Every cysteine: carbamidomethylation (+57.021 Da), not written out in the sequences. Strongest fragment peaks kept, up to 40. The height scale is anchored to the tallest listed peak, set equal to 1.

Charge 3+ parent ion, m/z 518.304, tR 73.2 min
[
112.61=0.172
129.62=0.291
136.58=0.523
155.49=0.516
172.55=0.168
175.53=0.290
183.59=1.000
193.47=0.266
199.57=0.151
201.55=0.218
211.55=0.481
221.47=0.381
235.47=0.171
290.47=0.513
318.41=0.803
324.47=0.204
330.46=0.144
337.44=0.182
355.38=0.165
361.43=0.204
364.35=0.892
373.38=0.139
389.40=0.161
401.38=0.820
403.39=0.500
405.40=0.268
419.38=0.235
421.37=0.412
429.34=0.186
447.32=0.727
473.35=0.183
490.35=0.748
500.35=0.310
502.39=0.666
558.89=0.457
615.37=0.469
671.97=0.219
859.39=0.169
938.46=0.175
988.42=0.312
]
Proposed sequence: [Delta:H(2)C(2)]-ALLLKEDEIVIDR (prob. 85%)
PTMs: an acetaldehyde adduct on the N-terminus | Calculated monoisotopic mass: 1551.8872 Da | Explained intensity: 28% | Cleavages seen: 10 of 12 | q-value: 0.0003 | Precursor neutral mass: 1551.890 Da
Assignments: y(4) (502.39) | y(2) (290.47) | y(3) (403.39) | y(5) or y(10)++ (615.37) | y(9)++ (558.89) | y(8) (988.42) | b(7)++ (405.40) | b(4)-H2O (419.38) | y(11)++ (671.97) | b(3) (324.47) | b(8) (938.46) | y(7) (859.39)

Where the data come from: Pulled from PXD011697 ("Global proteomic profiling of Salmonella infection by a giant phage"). The material is from Salmonella phage SPN3US. Experimental condition: material: cells; medium: M9CA medium with glucose. Protein cleavage by trypsin. The data come from Orbitrap Fusion Lumos. Low-resolution MS/MS; allow 0.5 m/z on fragment masses.